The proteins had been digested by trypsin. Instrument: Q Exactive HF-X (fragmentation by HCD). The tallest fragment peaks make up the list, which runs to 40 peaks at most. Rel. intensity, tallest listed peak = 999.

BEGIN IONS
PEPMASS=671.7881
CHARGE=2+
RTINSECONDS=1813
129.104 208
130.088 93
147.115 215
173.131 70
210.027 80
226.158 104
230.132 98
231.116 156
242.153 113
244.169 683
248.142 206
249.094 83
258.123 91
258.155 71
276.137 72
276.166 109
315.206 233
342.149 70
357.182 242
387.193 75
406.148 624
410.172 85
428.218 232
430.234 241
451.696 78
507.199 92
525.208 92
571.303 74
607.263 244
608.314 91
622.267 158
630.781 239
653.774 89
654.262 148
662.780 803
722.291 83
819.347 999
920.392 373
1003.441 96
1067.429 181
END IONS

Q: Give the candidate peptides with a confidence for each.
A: QFM(ox)TPDSDEEK
Probability correct: 0.99

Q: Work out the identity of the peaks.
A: y1+ 147.12 | y5+ 607.26 | y6+ 722.29 | y7+ 819.35 | y7++ 410.17 | y8+ 920.39 | y9+ 1067.43 | b2+ 276.14 | y1-H2O+ 129.10 | y1-NH3+ 130.09 | y3-H2O+ 387.19 | y8-H2O++ 451.70 | y9-H2O++ 525.21 | b2-H2O+ 258.12 | b3-NH3+ 406.15 | b4-NH3+ 507.20 | a2+ 248.14 | precursor-H2O++ 662.78 | int(M(ox)T) 249.09

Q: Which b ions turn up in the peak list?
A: b2.

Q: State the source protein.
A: Aminopeptidase (KII88_07135, A0AB35G084, Leuconostoc gelidum), residues 591 to 601 (other genes whose proteins hold it: 2).

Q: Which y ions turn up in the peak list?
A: y1, y5, y6, y7, y8 and y9.

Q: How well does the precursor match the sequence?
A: The computed m/z is 671.7770; the error is therefore +16.5 ppm.